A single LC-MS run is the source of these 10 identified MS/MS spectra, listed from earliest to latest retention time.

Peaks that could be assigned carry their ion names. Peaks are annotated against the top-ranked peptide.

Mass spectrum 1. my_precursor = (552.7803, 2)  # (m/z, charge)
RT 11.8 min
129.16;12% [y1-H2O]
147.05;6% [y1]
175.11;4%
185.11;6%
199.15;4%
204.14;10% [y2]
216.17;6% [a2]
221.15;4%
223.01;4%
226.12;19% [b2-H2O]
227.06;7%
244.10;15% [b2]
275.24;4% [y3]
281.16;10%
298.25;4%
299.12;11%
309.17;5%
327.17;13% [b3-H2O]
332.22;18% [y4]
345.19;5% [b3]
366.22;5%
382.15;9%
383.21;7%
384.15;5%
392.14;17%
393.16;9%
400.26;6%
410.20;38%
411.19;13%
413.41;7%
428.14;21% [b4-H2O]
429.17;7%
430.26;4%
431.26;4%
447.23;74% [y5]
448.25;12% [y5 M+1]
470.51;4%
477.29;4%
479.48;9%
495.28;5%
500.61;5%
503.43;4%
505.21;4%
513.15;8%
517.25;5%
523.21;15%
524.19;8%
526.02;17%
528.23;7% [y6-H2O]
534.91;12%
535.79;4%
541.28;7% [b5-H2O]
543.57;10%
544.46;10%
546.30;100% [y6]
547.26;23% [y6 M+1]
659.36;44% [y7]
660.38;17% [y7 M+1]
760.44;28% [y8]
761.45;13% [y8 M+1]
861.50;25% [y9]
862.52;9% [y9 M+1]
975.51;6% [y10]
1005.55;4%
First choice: ENTTIVDGAGK
Reliability: firm
Cleavages seen: 10 of 10; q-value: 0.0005; Source protein: Chaperonin GroEL (groEL, Q72AL6); Observed mass: 1103.546 Da

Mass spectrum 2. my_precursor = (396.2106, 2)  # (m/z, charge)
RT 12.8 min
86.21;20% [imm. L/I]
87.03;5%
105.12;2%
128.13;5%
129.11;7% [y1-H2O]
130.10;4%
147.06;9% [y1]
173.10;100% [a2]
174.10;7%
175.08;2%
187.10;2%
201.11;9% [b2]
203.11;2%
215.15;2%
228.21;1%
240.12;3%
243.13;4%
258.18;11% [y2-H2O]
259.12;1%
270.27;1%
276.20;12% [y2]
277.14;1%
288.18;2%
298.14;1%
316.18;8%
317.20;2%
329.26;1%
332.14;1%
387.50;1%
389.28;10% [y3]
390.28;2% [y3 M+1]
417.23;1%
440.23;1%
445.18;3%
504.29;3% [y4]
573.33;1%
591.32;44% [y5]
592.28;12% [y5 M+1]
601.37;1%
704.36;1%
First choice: SISDIEK
Reliability: firm
Cleavages seen: 5 of 6; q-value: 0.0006; Source protein: Tryptophan--tRNA ligase (trpS, B8I1G7); Observed mass: 790.407 Da

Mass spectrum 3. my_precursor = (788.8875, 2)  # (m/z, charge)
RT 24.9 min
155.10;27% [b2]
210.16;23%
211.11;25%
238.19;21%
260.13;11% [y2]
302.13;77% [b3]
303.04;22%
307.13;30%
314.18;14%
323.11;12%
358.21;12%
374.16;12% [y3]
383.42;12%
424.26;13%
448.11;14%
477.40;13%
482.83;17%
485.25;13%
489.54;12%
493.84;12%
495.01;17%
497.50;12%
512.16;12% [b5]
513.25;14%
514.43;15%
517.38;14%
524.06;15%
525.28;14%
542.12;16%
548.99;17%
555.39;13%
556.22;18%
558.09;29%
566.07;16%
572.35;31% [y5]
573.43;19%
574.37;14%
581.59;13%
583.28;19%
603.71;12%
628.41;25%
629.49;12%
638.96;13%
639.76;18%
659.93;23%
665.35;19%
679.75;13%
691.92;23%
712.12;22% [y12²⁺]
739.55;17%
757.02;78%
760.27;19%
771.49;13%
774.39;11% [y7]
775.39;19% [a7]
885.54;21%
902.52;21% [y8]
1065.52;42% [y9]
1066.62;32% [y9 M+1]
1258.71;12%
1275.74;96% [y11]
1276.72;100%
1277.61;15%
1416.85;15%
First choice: PGM(ox)PIYQDSPTNLK
Reliability: firm
Cleavages seen: 8 of 13; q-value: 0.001; Source protein: DUF6385 domain-containing protein (Ccel_3404, B8I1Q7); Observed mass: 1575.760 Da

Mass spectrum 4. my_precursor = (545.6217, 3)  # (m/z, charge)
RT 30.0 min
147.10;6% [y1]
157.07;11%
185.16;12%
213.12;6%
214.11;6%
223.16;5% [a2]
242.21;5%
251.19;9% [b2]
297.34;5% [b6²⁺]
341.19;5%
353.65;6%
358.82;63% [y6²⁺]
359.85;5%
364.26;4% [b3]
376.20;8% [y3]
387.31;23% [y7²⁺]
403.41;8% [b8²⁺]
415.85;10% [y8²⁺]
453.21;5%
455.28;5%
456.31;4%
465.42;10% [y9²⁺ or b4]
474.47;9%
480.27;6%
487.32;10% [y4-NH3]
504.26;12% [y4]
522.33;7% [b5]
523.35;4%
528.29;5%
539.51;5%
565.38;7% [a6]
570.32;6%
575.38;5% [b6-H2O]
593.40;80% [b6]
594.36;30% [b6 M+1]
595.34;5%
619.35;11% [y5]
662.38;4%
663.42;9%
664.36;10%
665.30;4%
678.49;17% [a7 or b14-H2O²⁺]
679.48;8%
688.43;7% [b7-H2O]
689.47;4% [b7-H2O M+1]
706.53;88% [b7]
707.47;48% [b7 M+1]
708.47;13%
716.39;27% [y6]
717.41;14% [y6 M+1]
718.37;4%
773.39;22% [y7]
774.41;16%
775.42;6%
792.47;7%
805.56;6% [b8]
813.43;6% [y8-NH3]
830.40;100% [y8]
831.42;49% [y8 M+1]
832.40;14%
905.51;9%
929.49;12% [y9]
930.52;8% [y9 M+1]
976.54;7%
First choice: HLLTGALVGGPDQNDK
Reliability: firm
Cleavages seen: 12 of 15; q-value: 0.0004; Source protein: Glucanase (Ccel_0737, B8I7V9); Observed mass: 1633.843 Da

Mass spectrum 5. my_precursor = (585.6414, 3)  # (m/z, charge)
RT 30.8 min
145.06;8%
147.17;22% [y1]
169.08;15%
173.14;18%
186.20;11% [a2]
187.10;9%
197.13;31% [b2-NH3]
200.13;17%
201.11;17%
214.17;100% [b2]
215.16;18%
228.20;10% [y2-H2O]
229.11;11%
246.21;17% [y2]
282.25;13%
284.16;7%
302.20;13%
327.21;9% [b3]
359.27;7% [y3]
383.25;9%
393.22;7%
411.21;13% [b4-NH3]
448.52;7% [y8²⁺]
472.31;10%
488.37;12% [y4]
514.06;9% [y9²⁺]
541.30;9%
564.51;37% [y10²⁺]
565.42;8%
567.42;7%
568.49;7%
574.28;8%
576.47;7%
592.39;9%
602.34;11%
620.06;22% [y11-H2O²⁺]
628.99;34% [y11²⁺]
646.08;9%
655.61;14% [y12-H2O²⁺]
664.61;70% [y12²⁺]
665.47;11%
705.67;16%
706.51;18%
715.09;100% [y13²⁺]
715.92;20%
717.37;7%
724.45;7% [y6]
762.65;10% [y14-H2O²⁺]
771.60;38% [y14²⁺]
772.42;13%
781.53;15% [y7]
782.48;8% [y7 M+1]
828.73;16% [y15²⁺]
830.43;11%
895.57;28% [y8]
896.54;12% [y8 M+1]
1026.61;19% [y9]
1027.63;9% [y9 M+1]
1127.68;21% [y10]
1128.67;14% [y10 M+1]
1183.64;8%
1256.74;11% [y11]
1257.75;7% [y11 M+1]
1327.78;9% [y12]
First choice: VNITAETMNGHVEIVK
Reliability: firm
Cleavages seen: 14 of 15; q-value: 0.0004; Source protein: Uncharacterized protein (Ccel_0254, B8I561); Observed mass: 1753.902 Da

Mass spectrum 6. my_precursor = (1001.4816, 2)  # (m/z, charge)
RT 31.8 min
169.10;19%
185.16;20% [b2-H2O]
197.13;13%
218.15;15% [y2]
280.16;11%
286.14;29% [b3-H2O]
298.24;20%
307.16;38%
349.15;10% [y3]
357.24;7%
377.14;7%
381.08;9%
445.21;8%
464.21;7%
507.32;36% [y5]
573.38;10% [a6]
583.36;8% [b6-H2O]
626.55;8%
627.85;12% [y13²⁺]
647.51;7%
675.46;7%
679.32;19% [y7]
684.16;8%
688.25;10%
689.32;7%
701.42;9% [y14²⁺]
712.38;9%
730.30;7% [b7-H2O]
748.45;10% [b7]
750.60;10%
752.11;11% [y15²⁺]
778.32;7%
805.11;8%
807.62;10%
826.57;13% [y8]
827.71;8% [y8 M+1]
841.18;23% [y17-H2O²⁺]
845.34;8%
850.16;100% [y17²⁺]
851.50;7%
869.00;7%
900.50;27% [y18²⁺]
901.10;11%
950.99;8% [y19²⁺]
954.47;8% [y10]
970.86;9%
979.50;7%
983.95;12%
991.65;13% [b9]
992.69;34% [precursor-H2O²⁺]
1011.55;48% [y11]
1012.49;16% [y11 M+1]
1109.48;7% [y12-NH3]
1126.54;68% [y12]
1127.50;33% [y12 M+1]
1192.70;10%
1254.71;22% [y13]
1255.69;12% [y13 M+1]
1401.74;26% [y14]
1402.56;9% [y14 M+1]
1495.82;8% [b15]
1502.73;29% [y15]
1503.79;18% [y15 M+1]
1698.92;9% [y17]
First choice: TTTPVTFKDGGAFGDGTMAK
Reliability: firm
Cleavages seen: 14 of 19; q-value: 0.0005; Source protein: Cellulosome anchoring protein cohesin region (Ccel_0728, B8I7V0); Observed mass: 2000.949 Da

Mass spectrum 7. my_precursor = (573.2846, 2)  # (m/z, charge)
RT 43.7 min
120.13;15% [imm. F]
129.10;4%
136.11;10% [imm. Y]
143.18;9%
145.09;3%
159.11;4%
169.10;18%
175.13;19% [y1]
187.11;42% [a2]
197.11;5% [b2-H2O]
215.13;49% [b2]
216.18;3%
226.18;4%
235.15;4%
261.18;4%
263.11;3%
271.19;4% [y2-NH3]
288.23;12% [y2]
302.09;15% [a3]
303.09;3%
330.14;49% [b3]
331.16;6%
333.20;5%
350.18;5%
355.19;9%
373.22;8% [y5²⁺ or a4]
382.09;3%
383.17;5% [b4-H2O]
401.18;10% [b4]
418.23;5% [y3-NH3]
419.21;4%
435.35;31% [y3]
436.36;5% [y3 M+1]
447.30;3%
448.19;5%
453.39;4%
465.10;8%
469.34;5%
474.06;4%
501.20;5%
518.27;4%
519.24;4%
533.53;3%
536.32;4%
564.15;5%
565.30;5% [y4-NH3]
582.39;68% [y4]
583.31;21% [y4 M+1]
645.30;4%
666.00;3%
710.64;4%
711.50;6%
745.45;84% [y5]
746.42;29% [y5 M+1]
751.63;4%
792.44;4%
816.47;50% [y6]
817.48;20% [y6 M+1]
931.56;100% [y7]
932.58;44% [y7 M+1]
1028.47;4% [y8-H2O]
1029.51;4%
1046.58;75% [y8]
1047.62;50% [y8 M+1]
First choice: VDDAYFFIR
Reliability: firm
Cleavages seen: 8 of 8; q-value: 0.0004; Source protein: Small ribosomal subunit protein uS2 (rpsB, B8I6D2); Observed mass: 1144.555 Da

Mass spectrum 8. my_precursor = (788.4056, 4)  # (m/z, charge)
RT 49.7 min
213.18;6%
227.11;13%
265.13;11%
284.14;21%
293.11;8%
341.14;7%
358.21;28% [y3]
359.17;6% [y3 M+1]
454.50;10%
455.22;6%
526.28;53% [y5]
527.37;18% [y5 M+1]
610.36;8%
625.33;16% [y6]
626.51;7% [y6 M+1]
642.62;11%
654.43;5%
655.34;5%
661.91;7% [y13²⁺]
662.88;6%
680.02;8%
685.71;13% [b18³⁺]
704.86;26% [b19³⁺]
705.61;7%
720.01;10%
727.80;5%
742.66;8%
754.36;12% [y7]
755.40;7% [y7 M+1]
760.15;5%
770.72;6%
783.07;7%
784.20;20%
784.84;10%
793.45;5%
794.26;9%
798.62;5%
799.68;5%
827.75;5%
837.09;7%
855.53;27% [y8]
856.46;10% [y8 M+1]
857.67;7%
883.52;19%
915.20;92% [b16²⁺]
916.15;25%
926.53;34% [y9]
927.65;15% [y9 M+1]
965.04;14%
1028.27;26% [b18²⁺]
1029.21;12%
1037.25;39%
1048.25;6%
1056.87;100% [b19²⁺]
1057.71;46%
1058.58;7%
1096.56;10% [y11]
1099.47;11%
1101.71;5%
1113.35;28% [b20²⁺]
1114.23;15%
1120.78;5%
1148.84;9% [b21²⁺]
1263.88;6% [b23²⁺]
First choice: KLVLTLGYSHPVEM(ox)EDPEGIATEVPAPNK
Reliability: good
Cleavages seen: 9 of 28; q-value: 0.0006; Source protein: Large ribosomal subunit protein uL6 (rplF, B8I7Z4); Observed mass: 3149.593 Da

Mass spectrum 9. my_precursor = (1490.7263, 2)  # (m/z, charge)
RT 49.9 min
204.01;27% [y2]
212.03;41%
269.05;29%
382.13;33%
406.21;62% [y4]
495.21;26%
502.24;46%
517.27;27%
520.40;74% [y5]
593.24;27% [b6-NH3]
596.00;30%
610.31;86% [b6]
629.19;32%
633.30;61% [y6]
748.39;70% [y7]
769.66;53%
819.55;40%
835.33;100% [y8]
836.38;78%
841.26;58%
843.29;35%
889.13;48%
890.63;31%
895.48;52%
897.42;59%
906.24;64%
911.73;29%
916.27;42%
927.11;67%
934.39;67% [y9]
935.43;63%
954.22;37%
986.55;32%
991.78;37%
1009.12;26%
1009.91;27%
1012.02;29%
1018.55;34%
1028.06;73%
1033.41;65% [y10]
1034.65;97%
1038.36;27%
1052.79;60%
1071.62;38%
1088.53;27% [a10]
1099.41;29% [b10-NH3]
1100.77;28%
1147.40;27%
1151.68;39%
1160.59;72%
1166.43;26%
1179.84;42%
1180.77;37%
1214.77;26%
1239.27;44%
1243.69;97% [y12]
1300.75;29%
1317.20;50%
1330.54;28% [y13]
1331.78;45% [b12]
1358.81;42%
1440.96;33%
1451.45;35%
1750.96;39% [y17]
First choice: IDLGPNIETYNTAM(ox)TSPLVVSDLNSDGK
Reliability: good
Cleavages seen: 13 of 27; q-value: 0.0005; Source protein: cellulase (Ccel_0417, B8I5Y4); Observed mass: 2979.438 Da

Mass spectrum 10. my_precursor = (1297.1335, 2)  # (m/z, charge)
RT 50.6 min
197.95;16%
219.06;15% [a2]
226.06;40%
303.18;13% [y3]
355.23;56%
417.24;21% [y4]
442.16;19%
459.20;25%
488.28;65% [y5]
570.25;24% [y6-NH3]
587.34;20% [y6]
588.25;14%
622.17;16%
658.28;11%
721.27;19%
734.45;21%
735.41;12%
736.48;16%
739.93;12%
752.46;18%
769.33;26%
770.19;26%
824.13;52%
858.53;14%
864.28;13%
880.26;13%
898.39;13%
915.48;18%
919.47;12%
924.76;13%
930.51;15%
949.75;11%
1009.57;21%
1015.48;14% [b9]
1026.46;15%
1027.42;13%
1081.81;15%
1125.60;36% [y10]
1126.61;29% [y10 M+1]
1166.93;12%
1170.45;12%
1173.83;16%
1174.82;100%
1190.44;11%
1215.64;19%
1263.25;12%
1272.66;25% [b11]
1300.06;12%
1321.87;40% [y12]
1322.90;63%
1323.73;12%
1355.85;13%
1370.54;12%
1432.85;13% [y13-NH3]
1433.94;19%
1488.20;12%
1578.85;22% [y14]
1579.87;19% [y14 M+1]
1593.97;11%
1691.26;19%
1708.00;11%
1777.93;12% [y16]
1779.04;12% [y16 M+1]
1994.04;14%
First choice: M(ox)VPQESQAQEQPVFDYLVANVGK
Reliability: good
Cleavages seen: 8 of 22; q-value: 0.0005; Source protein: Pyruvate:ferredoxin oxidoreductase (Ccel_0016, B8I3S7); Observed mass: 2592.252 Da

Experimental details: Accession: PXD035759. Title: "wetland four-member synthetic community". The sample: organism: Ruminiclostridium cellulolyticum + Desulfovibrio vulgaris + Methanospirillum hungatei + Methanosaeta concilii; strain: H10 + Hildenborough + JF-1 + GP6; material: cells (quad-culture cell pellet); medium: modified VM medium with 10 g/L cellulose. The protease here was trypsin. The mass spectrometer used was LTQ Orbitrap Elite, with HCD as the fragmentation method. Fragment masses are of low resolution, good to about 0.5 m/z.